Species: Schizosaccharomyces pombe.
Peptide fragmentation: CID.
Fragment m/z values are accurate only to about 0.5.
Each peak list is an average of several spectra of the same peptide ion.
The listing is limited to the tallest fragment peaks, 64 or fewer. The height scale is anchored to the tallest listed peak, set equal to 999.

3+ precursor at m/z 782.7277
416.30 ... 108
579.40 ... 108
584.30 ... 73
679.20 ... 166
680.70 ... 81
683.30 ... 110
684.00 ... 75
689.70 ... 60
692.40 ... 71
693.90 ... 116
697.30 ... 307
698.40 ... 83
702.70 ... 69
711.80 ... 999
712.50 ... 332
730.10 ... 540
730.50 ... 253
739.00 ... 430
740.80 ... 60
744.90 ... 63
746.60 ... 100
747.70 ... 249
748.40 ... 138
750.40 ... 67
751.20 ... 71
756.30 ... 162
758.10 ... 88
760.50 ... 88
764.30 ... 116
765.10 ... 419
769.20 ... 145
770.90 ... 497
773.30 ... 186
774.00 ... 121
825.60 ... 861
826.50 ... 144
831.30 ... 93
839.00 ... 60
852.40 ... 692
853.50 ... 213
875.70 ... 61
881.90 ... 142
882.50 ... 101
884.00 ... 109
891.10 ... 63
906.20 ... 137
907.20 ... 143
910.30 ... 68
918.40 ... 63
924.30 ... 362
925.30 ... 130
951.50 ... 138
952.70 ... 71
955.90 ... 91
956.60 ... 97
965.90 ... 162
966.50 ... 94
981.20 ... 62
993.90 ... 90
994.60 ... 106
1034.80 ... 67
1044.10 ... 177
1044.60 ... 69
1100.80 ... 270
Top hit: ASYDFINLGPESTVC[+57.0215]LYGVIK (confidence 0.99)
Mods: carbamidomethylation on C15
Formula: C107H164N24O33S
Bond coverage: 13 of 20
Protein match: Probable asparagine--tRNA ligase, cytoplasmic (nrs1, O94567)
Location: 183-203
Taxon: Schizosaccharomyces pombe
Order taken from the database: A1-D4, N7-L8, P10-T13
Assigned peaks:
416.30,y_4
579.40,y_5
584.30,b_5
679.20,b_6-H2O
683.30,y_12++
692.40,y_6
697.30,b_6
711.80,y_13++
739.00,b_14-H2O++
747.70,b_14++
825.60,y_15++
852.40,y_7
853.50,y_7 13C
881.90,y_16++
924.30,b_8
925.30,b_8 13C
951.50,y_8
955.90,y_17++
965.90,b_17++
994.60,b_18++
1044.10,b_19++
1100.80,b_20++